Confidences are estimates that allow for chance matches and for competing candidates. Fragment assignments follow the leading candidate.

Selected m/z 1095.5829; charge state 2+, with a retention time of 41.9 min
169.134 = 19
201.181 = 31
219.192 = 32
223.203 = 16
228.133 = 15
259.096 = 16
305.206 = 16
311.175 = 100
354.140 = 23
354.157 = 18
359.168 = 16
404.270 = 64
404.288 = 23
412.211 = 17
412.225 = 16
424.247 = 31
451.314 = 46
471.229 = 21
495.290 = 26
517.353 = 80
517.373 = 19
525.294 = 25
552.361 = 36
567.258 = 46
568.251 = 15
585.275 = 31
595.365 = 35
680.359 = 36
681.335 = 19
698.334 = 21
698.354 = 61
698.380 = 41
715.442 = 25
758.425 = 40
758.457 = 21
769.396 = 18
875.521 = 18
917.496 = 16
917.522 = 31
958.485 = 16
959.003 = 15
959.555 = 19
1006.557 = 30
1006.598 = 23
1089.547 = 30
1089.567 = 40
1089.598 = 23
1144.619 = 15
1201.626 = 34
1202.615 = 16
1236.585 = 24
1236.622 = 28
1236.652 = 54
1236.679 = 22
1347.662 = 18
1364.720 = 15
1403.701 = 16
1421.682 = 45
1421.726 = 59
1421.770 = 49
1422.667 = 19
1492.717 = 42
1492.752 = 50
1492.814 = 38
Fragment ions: 451.31: y(1) +K(itraq8), 552.36: y(2) +T, 715.44: y(3) +Y, 917.52: y(5) +TT, 1089.57: y(7) +GD, 1236.65: y(8) +F, 1364.72: y(9) +Q, 1421.73: y(10) +G, 1492.75: y(11) +A, 471.23: b(4), 585.28: b(5) +N, 698.35: b(6) +L, 769.40: b(7) +A, 1347.66: y(9)-NH3, 1403.70: y(10)-H2O, 567.26: b(5)-H2O, 568.25: b(5)-NH3, 681.34: b(6)-NH3, 311.18: int PVN
Proposed peptide: (ac)-MTPVNLAGQFGDTTYTK(itraq8)
Confidence: near certain
Mods: acetylation on the N-terminus and an iTRAQ 8-plex tag on K17; Elemental formula: C90[13C]7H152N23[15N]O31S; Calculated mass: 2189.0981 Da; Intensity explained: 36%; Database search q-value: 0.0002; Protein match: RRM domain-containing protein (Ahy_A03g015876, A0A445E1J1); Position in protein: 1-17; Protein's organism: Arachis hypogaea; Stretches of unproven order: M1-V4, G11-D12

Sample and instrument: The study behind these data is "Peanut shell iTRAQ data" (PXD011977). This one is from Arachis hypogaea. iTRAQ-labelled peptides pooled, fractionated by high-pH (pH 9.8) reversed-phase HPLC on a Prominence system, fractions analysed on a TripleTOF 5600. Sample details: run type: fraction series; material: shell; extract: high-pH reversed-phase peptide fraction; itraq channels: mixed treatment conditions. Protease used: trypsin. Instrument of acquisition: TripleTOF 5600.